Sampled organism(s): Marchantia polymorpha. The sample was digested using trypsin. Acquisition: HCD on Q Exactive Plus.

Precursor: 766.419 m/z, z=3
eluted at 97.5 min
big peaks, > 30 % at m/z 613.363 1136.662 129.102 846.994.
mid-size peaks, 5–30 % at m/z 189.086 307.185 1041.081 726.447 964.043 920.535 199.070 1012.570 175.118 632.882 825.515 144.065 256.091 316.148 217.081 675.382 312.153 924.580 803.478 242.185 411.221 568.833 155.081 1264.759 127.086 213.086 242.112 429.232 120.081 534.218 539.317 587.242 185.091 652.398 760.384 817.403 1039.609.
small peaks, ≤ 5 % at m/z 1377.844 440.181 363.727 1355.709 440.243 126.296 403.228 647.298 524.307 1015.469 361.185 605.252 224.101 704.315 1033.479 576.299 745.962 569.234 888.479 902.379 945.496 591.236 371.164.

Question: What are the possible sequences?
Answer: DTGPSFSDILKPDVVIPLLDR
Estimated confidence: secure, 99%

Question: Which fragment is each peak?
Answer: 120.08 imm F; 127.09 int GP-CO; 155.08 int GP; 175.12 y1; 185.09 int PS; 189.09 a2; 199.07 b2-H2O; 213.09 int PD; 217.08 b2; 224.10 int GPS-H2O; 242.11 int GPS; 242.19 int LK; 256.09 b3-H2O; 307.19 y5++; 312.15 int PDV; 316.15 int SDI; 363.73 y6++; 403.23 y3; 411.22 int PDVV; 429.23 int SDIL; 524.31 int PDVVI; 534.22 int PSFSD; 568.83 y10++; 587.24 b6-H2O; 605.25 b6; 613.36 y5; 632.88 y11++; 647.30 int PSFSDI; 675.38 y18+++; 726.45 y6; 745.96 y13++; 803.48 y14++; 825.52 y7; 846.99 y15++; 902.38 b9-H2O; 920.54 y16++; 924.58 y8; 964.04 y17++; 1012.57 y18++; 1015.47 b10-H2O; 1033.48 b10; 1039.61 y9; 1041.08 y19++; 1136.66 y10; 1264.76 y11; 1377.84 y12